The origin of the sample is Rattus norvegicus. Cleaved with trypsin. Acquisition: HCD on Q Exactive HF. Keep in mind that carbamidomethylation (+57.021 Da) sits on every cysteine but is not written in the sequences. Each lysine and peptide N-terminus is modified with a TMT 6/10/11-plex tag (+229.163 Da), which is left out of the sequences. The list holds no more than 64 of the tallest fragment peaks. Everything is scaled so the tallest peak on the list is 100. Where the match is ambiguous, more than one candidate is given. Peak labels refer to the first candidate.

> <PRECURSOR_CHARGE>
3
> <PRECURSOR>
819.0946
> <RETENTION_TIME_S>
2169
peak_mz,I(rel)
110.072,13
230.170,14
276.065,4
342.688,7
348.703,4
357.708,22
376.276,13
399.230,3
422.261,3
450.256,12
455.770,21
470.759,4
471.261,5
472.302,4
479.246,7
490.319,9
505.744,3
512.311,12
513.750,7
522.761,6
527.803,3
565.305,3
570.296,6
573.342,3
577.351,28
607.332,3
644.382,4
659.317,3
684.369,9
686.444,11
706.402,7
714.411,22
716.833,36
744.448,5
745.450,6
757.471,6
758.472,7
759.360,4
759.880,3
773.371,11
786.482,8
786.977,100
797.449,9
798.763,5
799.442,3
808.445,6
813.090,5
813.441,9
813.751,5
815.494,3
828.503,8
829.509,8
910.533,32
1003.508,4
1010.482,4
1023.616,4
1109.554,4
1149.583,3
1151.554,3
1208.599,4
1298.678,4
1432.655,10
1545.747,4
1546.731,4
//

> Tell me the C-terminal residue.
K (lysine).

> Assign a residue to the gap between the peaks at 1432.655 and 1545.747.
The peaks are 113.092 apart, matching leucine or isoleucine (L/I) with residue mass 113.084.

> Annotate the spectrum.
| m/z | ion |
|---|---|
| 376.276 | y1 +K |
| 490.319 | y2 +N |
| 577.351 | y3 +S |
| 714.411 | y4 +H |
| 357.708 | y4²⁺ |
| 910.533 | y6 +PV |
| 455.770 | y6²⁺ |
| 1023.616 | y7 +L |
| 512.311 | y7²⁺ |
| 1298.678 | y9 +CD |
| 1003.508 | y15²⁺ |
| 450.256 | b2 +GY |
| 684.369 | b4 +PH |
| 342.688 | b4²⁺ |
| 797.449 | b5 +L |
| 399.230 | b5²⁺ |
| 479.246 | b6²⁺ +C |
| 522.761 | b7²⁺ +S |
| 659.317 | b9²⁺ +IC |
| 1432.655 | b10 +D |
| 716.833 | b10²⁺ |
| 1545.747 | b11 +L |
| 773.371 | b11²⁺ |
| 348.703 | y4-H2O²⁺ |
| 513.750 | b7-H2O²⁺ |
| 570.296 | b8-H2O²⁺ |
| 422.261 | a2 |
| 813.090 | precursor-H2O³⁺ |
| 276.065 | int CD |
| 110.072 | imm H |
| 230.170 | tag ion |

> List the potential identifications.
#1 GYPHLCSICDLPVHSNK (high, 99%)

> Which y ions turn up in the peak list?
y1, y2, y3, y4, y6, y7, y9 and y15.

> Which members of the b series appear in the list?
b2, b4, b5, b6, b7, b9, b10 and b11.

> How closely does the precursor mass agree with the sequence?
Against the calculated m/z of 819.0924, the error is +2.7 ppm.